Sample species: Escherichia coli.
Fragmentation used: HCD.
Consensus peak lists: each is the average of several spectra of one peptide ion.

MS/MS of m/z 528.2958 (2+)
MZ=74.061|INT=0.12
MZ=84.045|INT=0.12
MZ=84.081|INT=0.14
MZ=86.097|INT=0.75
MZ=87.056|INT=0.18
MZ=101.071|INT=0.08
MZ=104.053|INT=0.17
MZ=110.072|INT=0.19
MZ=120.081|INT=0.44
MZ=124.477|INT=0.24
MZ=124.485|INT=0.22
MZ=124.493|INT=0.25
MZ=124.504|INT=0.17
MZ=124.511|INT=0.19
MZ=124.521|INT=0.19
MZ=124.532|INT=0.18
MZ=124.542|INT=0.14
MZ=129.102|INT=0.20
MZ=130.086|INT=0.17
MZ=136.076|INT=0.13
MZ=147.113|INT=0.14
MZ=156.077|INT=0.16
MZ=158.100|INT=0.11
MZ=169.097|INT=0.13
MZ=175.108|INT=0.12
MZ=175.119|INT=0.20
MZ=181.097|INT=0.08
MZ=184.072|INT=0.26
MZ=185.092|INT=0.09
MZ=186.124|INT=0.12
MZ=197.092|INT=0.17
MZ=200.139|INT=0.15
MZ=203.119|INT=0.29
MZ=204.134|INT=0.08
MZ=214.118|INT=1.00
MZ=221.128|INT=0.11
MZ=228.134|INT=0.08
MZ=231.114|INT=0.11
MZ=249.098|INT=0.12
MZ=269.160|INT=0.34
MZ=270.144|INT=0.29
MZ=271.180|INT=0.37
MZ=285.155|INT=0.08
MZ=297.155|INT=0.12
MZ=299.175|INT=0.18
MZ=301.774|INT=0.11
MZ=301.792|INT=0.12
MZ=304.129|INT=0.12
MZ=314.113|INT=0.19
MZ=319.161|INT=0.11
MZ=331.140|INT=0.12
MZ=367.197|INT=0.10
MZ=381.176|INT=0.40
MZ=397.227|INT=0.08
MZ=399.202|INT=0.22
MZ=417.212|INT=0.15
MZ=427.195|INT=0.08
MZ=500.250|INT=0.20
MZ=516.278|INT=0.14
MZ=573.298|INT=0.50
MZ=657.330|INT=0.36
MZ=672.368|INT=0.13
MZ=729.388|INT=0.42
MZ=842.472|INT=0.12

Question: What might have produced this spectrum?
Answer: VNIGVGPSNAK
Certainty: near certain, 99%

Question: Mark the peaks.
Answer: 214.118: b2, 86.097: imm. L/I, 573.298: y6, 729.388: y8, 129.102: y1-H2O, 87.056: imm. N, 130.086: y1-NH3, 197.092: b2-NH3, 200.139: y2-H2O, 516.278: y5, 84.081: imm. K-NH3, 147.113: y1, 672.368: y7, 186.124: a2, 842.472: y9, 367.197: b4-NH3, 285.155: int. NIG

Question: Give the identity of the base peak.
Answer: m/z 214.118: b2, the first 2 residues (VN), charge 1+.